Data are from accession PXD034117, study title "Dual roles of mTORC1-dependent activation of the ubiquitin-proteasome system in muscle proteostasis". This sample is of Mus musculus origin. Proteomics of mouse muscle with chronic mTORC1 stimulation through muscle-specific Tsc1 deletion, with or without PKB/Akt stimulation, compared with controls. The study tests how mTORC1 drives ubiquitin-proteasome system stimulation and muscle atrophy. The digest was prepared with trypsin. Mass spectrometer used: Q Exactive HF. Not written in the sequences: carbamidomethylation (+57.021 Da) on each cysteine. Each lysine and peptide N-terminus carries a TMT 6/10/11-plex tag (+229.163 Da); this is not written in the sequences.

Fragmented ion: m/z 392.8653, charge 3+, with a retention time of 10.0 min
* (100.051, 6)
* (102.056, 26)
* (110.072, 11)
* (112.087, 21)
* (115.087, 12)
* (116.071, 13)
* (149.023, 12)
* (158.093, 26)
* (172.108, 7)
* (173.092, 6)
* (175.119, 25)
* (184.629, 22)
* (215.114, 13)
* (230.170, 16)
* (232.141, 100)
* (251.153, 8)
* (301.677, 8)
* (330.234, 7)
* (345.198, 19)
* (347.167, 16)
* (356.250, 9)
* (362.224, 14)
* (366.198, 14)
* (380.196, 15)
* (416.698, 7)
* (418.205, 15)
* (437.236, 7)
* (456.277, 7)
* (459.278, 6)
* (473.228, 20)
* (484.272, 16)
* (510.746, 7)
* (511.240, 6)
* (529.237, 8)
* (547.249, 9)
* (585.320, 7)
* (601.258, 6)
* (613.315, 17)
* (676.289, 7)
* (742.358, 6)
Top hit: DREEADGR (confidence 0.99)
Precursor mass error: +0.6 ppm
Cleavages seen: 7 of 7
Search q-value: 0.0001
Species: Mus musculus
Precursor neutral mass: 1175.574 Da
Matched peaks:
- 102.06: Imm-E
- 112.09: Imm-R-NH3
- 158.09: y1-NH3+
- 175.12: y1+
- 215.11: y2-NH3+
- 230.17: whole tag
- 232.14: y2+
- 251.15: b2++
- 345.20: b1+
- 347.17: y3+
- 380.20: b4++
- 416.70: y7++
- 418.21: y4+
- 473.23: b6++
- 484.27: b2-NH3+
- 529.24: y5-H2O+
- 547.25: y5+
- 613.32: b3-NH3+
- 676.29: y6+
- 742.36: b4-NH3+